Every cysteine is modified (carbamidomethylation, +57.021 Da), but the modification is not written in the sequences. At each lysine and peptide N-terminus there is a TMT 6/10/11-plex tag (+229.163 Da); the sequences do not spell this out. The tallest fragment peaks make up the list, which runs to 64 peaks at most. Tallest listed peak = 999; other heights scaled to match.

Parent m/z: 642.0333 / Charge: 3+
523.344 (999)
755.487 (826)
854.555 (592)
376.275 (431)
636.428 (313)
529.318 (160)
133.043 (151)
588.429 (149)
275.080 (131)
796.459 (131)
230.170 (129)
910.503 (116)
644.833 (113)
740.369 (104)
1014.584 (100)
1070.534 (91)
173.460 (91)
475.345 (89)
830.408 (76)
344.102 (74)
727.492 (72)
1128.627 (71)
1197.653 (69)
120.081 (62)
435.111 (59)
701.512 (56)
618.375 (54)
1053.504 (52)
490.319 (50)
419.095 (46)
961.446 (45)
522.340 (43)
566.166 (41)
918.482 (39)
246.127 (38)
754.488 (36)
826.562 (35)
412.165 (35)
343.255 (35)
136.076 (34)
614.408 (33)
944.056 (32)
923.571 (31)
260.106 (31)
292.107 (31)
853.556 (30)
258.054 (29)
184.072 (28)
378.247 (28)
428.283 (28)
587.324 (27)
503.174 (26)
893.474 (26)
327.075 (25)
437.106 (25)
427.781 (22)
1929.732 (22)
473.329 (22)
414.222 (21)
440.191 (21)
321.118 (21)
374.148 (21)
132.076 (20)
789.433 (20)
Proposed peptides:
* IGQ(deam)LLVCNCIFK, 0.98
Modifications: deamidation on Q3 | Calculated mass: 1923.0728 Da | Precursor mass error: +2.8 ppm | Share of listed intensity explained: 72% | Bond coverage: 9 of 11 | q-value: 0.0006 | Source protein: Protein-glutamine gamma-glutamyltransferase 4 (TGM4, P49221) | Position in protein: 599-610 | Protein's organism: Homo sapiens | Order not fixed by the main ion series: G2-Q3
Annotation: 120.081 (immonium F) | 133.043 (immonium C(cam)) | 230.170 (tag ion) | 260.106 (int. VC) | 275.080 (int. CN) | 343.255 (b1) | 374.148 (int. VCN) | 376.275 (y1) | 435.111 (int. CNC) | 523.344 (y2) | 529.318 (b3) | 636.428 (y3) | 727.492 (a5) | 755.487 (b5) | 796.459 (y4) | 826.562 (a6) | 854.555 (b6) | 893.474 (y5-NH3) | 910.503 (y5) | 1014.584 (b7) | 1053.504 (y6-NH3) | 1070.534 (y6) | 1128.627 (b8)

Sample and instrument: The sample under study is from Homo sapiens. Sample details: material: sperm from semen; clinical group: normal. enzyme=trypsin. Acquisition: HCD on Orbitrap Fusion.